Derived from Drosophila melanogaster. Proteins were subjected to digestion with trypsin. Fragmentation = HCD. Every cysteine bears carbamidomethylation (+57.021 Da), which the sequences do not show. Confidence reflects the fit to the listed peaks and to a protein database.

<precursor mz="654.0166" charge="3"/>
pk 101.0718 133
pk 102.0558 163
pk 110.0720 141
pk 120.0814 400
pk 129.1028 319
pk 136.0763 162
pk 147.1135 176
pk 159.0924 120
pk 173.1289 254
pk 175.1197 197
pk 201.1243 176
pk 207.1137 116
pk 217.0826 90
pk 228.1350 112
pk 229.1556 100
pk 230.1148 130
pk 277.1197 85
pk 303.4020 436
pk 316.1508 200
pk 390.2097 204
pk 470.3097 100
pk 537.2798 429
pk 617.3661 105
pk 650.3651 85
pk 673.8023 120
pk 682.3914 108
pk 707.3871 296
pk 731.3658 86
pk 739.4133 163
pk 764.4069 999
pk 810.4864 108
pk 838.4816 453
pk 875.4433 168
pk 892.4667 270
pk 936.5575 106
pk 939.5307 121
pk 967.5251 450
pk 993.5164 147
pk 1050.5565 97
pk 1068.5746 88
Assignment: SLIRPDGVETQGGLFSQR
Probability: 99%
Elemental formula: C84H138N26O28; Calculated monoisotopic mass: 1959.0174 Da; Precursor mass error: +5.4 ppm; Cleavages seen: 13 of 17; Observed mass: 1959.028 Da
Peak assignments: 764.4069 = y7, 838.4816 = b8, 967.5251 = b9, 537.2798 = y4, 120.0814 = imm(F), 707.3871 = y6, 892.4667 = y8, 173.1289 = a2, 390.2097 = y3, 175.1197 = y1, 201.1243 = b2, 875.4433 = y8-NH3, 739.4133 = b7, 102.0558 = imm(E), 993.5164 = y9, 101.0718 = imm(Q), 230.1148 = int. TQ, 939.5307 = a9, 228.1350 = int. GGL, 810.4864 = a8, 682.3914 = b6, 470.3097 = b4, 1050.5565 = b10-H2O, 1068.5746 = b10, 650.3651 = y5